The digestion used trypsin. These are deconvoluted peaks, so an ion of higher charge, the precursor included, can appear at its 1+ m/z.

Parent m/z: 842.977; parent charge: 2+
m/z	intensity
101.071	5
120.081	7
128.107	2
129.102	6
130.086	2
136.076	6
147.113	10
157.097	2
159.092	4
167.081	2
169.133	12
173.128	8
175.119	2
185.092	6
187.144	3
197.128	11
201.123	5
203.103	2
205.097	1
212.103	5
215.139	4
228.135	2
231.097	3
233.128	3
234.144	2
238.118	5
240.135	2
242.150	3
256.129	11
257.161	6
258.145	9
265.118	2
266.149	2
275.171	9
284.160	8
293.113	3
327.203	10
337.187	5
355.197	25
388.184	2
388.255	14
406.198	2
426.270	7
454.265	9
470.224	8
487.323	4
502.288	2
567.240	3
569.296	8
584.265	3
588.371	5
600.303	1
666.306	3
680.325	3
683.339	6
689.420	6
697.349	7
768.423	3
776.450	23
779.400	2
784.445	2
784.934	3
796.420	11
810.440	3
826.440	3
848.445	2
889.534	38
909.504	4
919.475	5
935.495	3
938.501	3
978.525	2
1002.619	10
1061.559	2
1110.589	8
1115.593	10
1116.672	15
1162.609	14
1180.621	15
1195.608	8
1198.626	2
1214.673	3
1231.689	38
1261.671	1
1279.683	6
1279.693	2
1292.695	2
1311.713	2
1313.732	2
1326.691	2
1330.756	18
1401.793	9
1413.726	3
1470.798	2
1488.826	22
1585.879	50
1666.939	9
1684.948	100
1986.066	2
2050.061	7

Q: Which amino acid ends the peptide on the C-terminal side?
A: Lysine, symbol K.

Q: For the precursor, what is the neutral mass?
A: The m/z less the proton mass (1.00728), all multiplied by 2, is 1683.939 Da.

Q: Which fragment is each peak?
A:
imm(Q)	101.071
y(1)-H2O	129.102
y(1)-NH3	130.086
y(1)	147.113
internal PS-CO	157.097
internal PS-H2O	167.081
a(2)	169.133
internal LS-CO	173.128
internal PS	185.092
b(2)	197.128
internal LS	201.123
internal TT	203.103
internal NI	228.135
internal PSA-H2O	238.118
internal LQ	242.150
internal PSA	256.129
y(2)-H2O	257.161
y(2)-NH3	258.145
b(3)-H2O	266.149
y(2)	275.171
b(3)	284.160
a(4)	327.203
b(4)-H2O	337.187
b(4)	355.197
y(3)	388.255
a(5)	426.270
b(5)	454.265
internal PSAVD	470.224
y(4)	487.323
b(6)	569.296
internal PSAVDN	584.265
y(5)	588.371
b(7)-NH3	666.306
b(7)	683.339
y(6)	689.420
a(8)	768.423
y(7)	776.450
b(8)-NH3	779.400
y(15)-NH3(2+)	784.934
b(8)	796.420
y(8)	889.534
b(9)	909.504
b(10)-H2O	978.525
y(9)	1002.619
b(12)-H2O	1180.621
b(12)	1198.626
y(11)-NH3	1214.673
y(11)	1231.689
b(13)-H2O	1279.693
y(12)-NH3	1313.732
y(12)	1330.756
y(13)	1401.793
y(14)	1488.826
y(15)	1585.879
precursor	1684.948

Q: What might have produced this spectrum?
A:
1. VPSAVDNILSTTVLQK - 0.99